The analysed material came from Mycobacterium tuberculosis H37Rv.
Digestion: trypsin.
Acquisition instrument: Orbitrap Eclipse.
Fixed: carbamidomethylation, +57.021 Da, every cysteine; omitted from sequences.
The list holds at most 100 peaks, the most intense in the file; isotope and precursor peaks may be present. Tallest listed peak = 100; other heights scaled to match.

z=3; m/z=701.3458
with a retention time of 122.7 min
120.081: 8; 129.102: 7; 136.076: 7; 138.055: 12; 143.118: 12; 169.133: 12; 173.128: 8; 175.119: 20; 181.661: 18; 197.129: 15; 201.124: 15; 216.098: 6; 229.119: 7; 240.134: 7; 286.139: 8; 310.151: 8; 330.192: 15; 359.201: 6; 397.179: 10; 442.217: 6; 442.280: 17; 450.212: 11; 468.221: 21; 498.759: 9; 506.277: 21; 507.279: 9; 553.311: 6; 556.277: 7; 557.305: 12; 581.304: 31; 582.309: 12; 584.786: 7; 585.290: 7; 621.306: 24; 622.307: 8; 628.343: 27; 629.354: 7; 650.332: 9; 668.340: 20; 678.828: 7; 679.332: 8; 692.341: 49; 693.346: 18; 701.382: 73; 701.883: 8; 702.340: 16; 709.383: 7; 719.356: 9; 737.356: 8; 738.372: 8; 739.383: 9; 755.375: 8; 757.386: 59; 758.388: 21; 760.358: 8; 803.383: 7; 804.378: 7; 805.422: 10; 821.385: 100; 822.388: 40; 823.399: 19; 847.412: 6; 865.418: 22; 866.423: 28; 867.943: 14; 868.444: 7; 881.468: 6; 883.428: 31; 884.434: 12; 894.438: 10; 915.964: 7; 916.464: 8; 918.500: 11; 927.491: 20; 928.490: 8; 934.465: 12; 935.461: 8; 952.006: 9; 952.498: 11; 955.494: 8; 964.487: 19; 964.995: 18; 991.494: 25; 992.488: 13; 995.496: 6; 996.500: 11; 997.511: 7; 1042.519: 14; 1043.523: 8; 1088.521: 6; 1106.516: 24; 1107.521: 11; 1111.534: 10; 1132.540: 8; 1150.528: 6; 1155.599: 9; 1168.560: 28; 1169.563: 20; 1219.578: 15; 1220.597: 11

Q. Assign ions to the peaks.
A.
ion	m/z
int. IS-CO	173.13
y1	175.12
int. IS	201.12
int. SQ	216.10
int. LD	229.12
int. LDG	286.14
b3	310.15
b4	397.18
b9²⁺	442.22
y4-CH4SO	442.28
b5-H2O	450.21
b5	468.22
b10²⁺	498.76
y4	506.28
y4 13C	507.28
a6	553.31
b11²⁺	556.28
y5-CH4SO	557.31
b6	581.30
b6 13C	582.31
b12²⁺	584.79
b12²⁺ 13C	585.29
y5	621.31
y5 13C	622.31
y6-CH4SO	628.34
b7-H2O	650.33
b7	668.34
y6	692.34
y6 13C	693.35
b8-H2O	737.36
b8	755.38
y7-CH4SO	757.39
y7-CH4SO 13C	758.39
y7-H2O	803.38
y7	821.39
y7 13C	822.39
b9-H2O	865.42
b9	883.43
b9 13C	884.43
y9-CH4SO	927.49
y9-CH4SO 13C	928.49
y8	934.47
y8 13C	935.46
y9	991.49
b10	996.50
b10 13C	997.51
y10-CH4SO	1042.52
y10-CH4SO 13C	1043.52
y10-H2O	1088.52
y10	1106.52
y10 13C	1107.52
b11	1111.53
y11-CH4SO	1155.60
b12	1168.56
b12 13C	1169.56

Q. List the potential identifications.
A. TAHSAISSQLDGIEADLM[Oxidation]AR
Conf.: 99%
Further peaks fit a co-eluting peptide: AM[Oxidation]EDADEVPVVIYHSHTATEAYPSR (4+, m/z 701.83): y3 359.20, y7 823.40, y8 894.44, y10 1132.54, y11 1219.58